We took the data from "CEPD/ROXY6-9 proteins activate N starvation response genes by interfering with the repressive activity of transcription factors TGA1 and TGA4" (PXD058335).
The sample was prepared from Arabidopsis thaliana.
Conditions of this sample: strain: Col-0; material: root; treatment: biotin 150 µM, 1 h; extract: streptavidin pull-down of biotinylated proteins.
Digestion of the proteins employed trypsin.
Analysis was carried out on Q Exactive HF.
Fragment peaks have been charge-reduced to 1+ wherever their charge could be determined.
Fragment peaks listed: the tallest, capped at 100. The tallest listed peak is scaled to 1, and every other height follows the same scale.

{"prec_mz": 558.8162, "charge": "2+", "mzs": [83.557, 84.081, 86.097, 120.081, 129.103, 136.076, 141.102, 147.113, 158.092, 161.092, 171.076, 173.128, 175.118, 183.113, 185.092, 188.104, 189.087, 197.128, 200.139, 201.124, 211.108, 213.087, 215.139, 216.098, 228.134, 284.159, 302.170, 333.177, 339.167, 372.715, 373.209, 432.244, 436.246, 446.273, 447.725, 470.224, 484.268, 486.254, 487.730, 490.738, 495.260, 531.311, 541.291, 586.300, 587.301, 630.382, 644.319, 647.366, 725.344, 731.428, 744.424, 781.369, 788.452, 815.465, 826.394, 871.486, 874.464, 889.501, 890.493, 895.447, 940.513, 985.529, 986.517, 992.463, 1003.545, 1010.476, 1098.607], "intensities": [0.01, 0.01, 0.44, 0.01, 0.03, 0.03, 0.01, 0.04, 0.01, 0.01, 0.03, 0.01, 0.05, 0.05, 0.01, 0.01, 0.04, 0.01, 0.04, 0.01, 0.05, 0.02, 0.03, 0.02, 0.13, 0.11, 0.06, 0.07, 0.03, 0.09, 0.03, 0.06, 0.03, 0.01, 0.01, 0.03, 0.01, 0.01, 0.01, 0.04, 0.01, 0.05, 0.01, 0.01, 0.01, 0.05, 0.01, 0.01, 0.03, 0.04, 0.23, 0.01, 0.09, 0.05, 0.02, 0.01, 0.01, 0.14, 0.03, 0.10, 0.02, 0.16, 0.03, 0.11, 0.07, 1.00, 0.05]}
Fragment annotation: 84.081 [imm(K-NH3)]; 86.097 [imm(L/I)]; 129.103 [y1-H2O]; 147.113 [y1]; 200.139 [a2]; 211.108 [b2-NH3]; 228.134 [b2]; 333.177 [y3]; 432.244 [y4]; 436.246 [y9-H2O 2+]; 470.224 [b5-NH3]; 531.311 [y5]; 630.382 [y6]; 731.428 [y7]; 788.452 [y8]; 871.486 [y9-H2O]; 889.501 [y9]; 985.529 [y10-H2O]; 986.517 [y10-NH3]; 1003.545 [y10]
Call: INTGTVVVGEK
Estimated confidence: near certain
Elemental formula: C48H85N13O17; Share of listed intensity explained: 38%; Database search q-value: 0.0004; Order not shown by the fragments: G9-E10